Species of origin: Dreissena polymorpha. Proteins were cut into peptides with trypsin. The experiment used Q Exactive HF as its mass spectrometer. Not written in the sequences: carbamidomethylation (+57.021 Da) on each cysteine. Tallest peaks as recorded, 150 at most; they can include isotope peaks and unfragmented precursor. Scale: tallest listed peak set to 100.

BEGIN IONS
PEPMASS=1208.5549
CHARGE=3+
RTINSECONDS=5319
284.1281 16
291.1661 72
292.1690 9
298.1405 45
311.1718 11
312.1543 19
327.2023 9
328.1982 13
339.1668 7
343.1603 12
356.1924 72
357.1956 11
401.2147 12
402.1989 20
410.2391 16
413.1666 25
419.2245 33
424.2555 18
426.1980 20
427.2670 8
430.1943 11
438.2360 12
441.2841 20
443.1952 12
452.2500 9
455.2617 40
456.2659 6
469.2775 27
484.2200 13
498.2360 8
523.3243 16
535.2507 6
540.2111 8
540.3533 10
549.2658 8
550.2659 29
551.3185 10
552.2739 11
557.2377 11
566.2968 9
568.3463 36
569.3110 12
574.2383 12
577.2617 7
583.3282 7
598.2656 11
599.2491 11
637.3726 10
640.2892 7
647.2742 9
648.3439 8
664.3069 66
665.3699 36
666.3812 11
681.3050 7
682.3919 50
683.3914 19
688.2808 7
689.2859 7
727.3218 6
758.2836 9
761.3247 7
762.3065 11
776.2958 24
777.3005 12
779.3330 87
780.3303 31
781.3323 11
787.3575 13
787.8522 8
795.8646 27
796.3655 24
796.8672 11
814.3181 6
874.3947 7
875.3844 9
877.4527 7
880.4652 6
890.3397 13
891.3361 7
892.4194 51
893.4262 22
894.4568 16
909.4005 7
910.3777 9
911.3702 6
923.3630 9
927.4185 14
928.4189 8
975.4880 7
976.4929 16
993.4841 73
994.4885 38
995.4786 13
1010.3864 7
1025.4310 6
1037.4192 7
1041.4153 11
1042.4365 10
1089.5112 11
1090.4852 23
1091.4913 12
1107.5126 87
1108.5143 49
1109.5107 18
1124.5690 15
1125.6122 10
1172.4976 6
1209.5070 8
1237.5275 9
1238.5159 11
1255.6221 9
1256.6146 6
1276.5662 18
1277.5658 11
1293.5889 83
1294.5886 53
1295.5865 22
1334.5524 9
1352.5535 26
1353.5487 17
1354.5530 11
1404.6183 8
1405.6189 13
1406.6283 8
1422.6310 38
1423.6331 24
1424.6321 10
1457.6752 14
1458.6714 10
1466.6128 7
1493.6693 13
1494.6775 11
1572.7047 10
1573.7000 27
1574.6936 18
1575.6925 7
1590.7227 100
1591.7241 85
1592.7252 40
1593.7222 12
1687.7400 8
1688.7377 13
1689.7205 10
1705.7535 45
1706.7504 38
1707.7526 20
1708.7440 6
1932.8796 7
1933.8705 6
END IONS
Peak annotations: 291.1661 (y3 +SGK); 419.2245 (y4 +Q); 550.2659 (y5 +M); 664.3069 (y6 +N); 779.3330 (y7 +D); 892.4194 (y8 +L); 1107.5126 (y10 +NT); 1293.5889 (y11 +W); 1422.6310 (y12 +E); 1493.6693 (y13 +A); 1590.7227 (y14 +P); 795.8646 (y14^2); 1705.7535 (y15 +D); 1932.8796 (y18 +GGI); 356.1924 (b4); 469.2775 (b5 +I); 568.3463 (b6 +V); 682.3919 (b7 +N); 1124.5690 (b11); 1255.6221 (b12 +M); 1457.6752 (b14 +SD); 401.2147 (y4-H2O); 402.1989 (y4-NH3); 761.3247 (y7-H2O); 762.3065 (y7-NH3); 875.3844 (y8-NH3); 1090.4852 (y10-NH3); 1276.5662 (y11-NH3); 1404.6183 (y12-H2O); 1572.7047 (y14-H2O); 1573.7000 (y14-NH3); 787.3575 (y14-NH3^2); 1687.7400 (y15-H2O); 1688.7377 (y15-NH3); 339.1668 (b4-NH3); 452.2500 (b5-NH3); 551.3185 (b6-NH3); 328.1982 (a4); 441.2841 (a5); 540.3533 (a6); 298.1405 (int PAE); 311.1718 (int VNP); 312.1543 (int PDV); 327.2023 (int IVN); 343.1603 (int LDN); 413.1666 (int DPAE); 424.2555 (int IVNP); 426.1980 (int VNPD); 443.1952 (int PDVM); 455.2617 (int QIVN); 484.2200 (int PAEW); 574.2383 (int PDVMM); 598.2656 (int PAEWN); 292.1690 (y3+i); 357.1956 (b4+i); 456.2659 (int QIVN+i); 683.3914 (b7+i); 780.3303 (y7+i); 781.3323 (y7+2i); 787.8522 (y14-NH3^2+i); 796.3655 (y14^2+i); 796.8672 (y14^2+2i); 893.4262 (y8+i); 1091.4913 (y10-NH3+i); 1108.5143 (y10+i); 1109.5107 (y10+2i); 1256.6146 (b12+i); 1277.5658 (y11-NH3+i); 1294.5886 (y11+i); 1295.5865 (y11+2i); 1405.6189 (y12-H2O+i); 1406.6283 (y12-H2O+2i); 1423.6331 (y12+i); 1424.6321 (y12+2i); 1458.6714 (b14+i); 1494.6775 (y13+i); 1574.6936 (y14-NH3+i); 1575.6925 (y14-NH3+2i); 1591.7241 (y14+i); 1592.7252 (y14+2i); 1593.7222 (y14+3i); 1706.7504 (y15+i); 1707.7526 (y15+2i); 1708.7440 (y15+3i); 1933.8705 (y18+i)
Match: IGGQIVNPDVMMSDFSGGIDPAEWNTLDNMQSGK [99%]
Elemental formula: C154H239N41O54S3 | Mass error: +1.4 ppm | Bonds covered: 20 of 33 | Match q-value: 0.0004 | Protein match: Reelin (DPMN_131701, A0A9D4FR46) | Protein positions: 1482-1515 | Neutral mass: 3622.643 Da | Order not shown by the fragments: I1-Q4, P8-M11, S13-D14, F15-S16, G17-I19, N25-T26, S32-K34